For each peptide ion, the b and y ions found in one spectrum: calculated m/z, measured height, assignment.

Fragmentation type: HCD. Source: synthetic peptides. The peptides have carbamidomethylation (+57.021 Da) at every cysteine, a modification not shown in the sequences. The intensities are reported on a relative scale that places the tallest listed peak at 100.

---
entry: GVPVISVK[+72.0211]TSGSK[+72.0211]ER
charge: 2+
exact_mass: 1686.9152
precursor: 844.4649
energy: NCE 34
x: [157.097,175.119,254.150,304.162,353.218,466.302,504.278,553.334,591.310,648.331,668.359,735.363,757.409,766.420,836.411,1036.527,1135.595,1222.627,1335.711,1434.780,1531.833]
RelativeIntensity: [2.1,42.8,13.3,3.9,8.4,3.7,6.6,2.0,2.7,10.6,2.9,20.6,2.5,3.7,49.3,69.6,29.5,100.0,47.0,6.3,8.2]
label: ["b2+","y1+","b3+","y2+","b4+","b5+","y3+","b6+","y4+","y5+","y11++","y6+","b14++","y13++","y7+","y8+","y9+","y10+","y11+","y12+","y13+"]

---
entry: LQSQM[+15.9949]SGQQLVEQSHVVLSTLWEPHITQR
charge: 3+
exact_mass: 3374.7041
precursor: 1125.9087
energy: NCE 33
x: [175.119,242.150,329.182,376.214,404.225,517.309,604.276,751.421,880.464,1066.543,1080.563,1179.627,1280.675,1367.707,1480.791,1579.859]
RelativeIntensity: [25.1,39.6,9.5,9.9,15.8,8.3,8.1,100.0,29.8,39.8,9.1,16.4,12.3,40.5,21.1,29.0]
label: ["y1+","b2+","b3+","y6++","y3+","y4+","b5+","y6+","y7+","y8+","y18++","y9+","y10+","y11+","y12+","y13+"]

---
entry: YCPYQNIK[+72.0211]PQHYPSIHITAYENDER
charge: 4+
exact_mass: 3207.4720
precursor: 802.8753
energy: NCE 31
x: [175.119,304.162,413.172,454.221,483.232,499.215,501.235,515.583,533.231,584.217,624.286,662.274,680.828,700.332,757.366,772.871,825.337,854.402,896.374,922.932,930.116,962.467,986.961,997.422,1035.487,1049.994,1110.506,1135.545,1192.088,1247.565,1249.109,1313.138,1394.670,1544.734]
RelativeIntensity: [65.7,89.5,3.2,3.1,5.8,2.3,2.3,12.7,15.9,0.9,13.5,6.5,1.0,7.3,6.8,20.4,38.4,2.5,75.5,12.1,3.7,91.3,10.3,91.1,100.0,13.4,40.3,2.5,20.9,9.1,15.3,3.4,1.4,26.4]
label: ["y1+","y2+","y6++","y11+++","y12+++","y8++","b11+++","y13+++","y4+","b4+","y10++","y5+","y11++","b16+++","y18+++","y13++","y6+","y14++","y7+","y15++","y22+++","y23+++","y16++","y8+","y17++","b16++","y9+","y18++","y19++","y10+","y20++","y21++","y22++","y13+"]

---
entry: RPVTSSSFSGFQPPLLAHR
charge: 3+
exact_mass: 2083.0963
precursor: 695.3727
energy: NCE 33
x: [175.119,254.161,305.195,312.178,353.230,353.722,358.190,383.215,402.248,431.725,454.277,475.241,496.299,503.751,541.309,577.285,609.383,628.341,685.372,689.841,706.436,715.373,803.489,862.442,931.547,949.474,1006.495,1078.616,1135.637,1153.564,1222.669,1281.622]
RelativeIntensity: [7.6,0.4,0.4,3.5,1.9,10.0,0.4,6.2,34.1,0.7,1.2,2.4,6.4,1.7,1.6,2.0,4.7,2.7,0.4,0.9,30.3,11.1,100.0,10.5,8.5,10.0,48.5,1.8,3.0,19.8,1.2,19.8]
label: ["y1+","b2+","y5++","y2+","b3+","y6++","b7++","y3+","y7++","b8++","b4+","b9++","y4+","b10++","b5+","b11++","y5+","b6+","y12++","b13++","y6+","b7+","y7+","b8+","y8+","b9+","b10+","y9+","y10+","b11+","y11+","b12+"]

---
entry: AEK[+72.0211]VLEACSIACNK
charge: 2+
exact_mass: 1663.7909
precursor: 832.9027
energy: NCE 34
x: [147.113,201.087,261.156,401.203,500.271,613.356,742.398]
RelativeIntensity: [9.4,8.8,10.1,100.0,14.1,4.3,3.7]
label: ["y1+","b2+","y2+","b3+","b4+","b5+","b6+"]